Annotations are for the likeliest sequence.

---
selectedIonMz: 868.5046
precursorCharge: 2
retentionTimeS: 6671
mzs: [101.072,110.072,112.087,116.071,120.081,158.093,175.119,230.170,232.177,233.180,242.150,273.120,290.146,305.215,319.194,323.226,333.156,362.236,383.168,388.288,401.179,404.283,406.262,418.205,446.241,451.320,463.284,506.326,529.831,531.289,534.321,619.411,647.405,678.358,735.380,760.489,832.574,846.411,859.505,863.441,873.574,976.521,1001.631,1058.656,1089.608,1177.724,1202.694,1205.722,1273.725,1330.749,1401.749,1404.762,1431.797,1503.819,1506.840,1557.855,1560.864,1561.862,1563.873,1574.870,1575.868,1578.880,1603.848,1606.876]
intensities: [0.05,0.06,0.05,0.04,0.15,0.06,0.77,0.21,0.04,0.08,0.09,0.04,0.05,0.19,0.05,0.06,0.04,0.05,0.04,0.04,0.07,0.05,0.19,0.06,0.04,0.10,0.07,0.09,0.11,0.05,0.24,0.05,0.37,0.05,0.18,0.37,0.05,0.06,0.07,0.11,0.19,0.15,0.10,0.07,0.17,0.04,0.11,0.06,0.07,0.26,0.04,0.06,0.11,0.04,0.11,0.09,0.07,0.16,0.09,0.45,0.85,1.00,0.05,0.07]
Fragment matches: y1 = 175.119; y2 = 290.146; y3 = 418.205; y4 = 531.289; y5 = 678.358; y6 = 735.380; y7 = 863.441; y8 = 976.521; y9 = 1089.608; y10 = 1202.694; y11 = 1273.725; y12 = 1330.749; b1 = 406.262; b2 = 463.284; b3 = 534.321; b4 = 647.405; b5 = 760.489; b6 = 873.574; b7 = 1001.631; b8 = 1058.656; b9 = 1205.722; y1-NH3 = 158.093; y2-NH3 = 273.120; y3-NH3 = 401.179; y7-NH3 = 846.411; a3 = 506.326; a4 = 619.411; a9 = 1177.724; precursor-H2O^2 = 859.505; LQ internal = 242.150; QGF internal = 333.156; LQGF internal = 446.241; imm Q = 101.072; imm R-NH3 = 112.087; imm F = 120.081; intact tag = 305.215
What it could be:
1) (+304.21)-TGALLLQGFIQDR - almost certain
Mods: a TMTpro tag on the N-terminus; Calculated mass: 1734.9953 Da; Explained intensity: 53%; Cleavages seen: 12 of 12; Protein match: Apoptosis regulator BAX (BAX, Q07812); Position in protein: 22-34

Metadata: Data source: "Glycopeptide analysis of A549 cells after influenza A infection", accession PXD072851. Peptides were generated by digestion with trypsin. Fragment ions were generated by HCD.